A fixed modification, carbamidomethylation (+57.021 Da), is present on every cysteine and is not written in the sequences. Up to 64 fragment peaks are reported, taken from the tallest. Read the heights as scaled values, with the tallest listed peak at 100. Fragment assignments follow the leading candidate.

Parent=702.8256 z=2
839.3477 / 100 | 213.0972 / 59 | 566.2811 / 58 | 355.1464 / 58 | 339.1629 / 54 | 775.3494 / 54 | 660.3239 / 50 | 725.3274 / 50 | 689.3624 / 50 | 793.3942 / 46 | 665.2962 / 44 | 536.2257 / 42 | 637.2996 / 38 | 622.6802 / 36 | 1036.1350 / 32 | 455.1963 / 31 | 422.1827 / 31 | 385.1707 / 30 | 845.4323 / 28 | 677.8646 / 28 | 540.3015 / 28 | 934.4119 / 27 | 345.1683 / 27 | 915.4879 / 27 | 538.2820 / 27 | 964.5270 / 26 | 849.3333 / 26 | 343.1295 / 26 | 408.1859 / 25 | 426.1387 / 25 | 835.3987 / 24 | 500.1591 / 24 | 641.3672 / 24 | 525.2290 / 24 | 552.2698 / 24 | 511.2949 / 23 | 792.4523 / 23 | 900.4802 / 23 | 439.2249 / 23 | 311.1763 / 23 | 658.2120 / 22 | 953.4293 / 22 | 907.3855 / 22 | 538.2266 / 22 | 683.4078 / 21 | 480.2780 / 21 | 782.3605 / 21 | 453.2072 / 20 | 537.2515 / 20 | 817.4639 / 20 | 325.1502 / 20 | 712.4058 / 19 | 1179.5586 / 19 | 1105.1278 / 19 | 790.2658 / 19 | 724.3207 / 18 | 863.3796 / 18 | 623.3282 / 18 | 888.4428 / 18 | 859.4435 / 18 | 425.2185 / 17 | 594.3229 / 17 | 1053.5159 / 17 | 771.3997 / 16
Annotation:
m/z 839.3477: y7
m/z 566.2811: b5
m/z 339.1629: b3
m/z 775.3494: y7-CH4SO
m/z 660.3239: y6-CH4SO
m/z 637.2996: y5
m/z 934.4119: y8-H2O
m/z 525.2290: y9-NH3 2+
m/z 538.2266: y4
m/z 453.2072: b4
m/z 1179.5586: y10
m/z 724.3207: y6
ID: (pyro)-QNLNIDSVSEM(ox)R
P(correct): 0.99
Formula: C56H93N17O23S; Theoretical neutral mass: 1403.6351 Da; Share of listed intensity explained: 26%; Bond coverage: 7 of 11; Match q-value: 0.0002; Neutral mass: 1403.637 Da; Order not shown by the fragments: Q1-N2, S9-R12

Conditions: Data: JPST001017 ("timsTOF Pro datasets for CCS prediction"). The sample was obtained from Escherichia coli. The sample: run type: fraction series; extract: tryptic digest, SCX StageTip fractionation; fraction: SCX fraction 2. The peptides come from proteins digested with trypsin. The mass spectrometer was timsTOF Pro.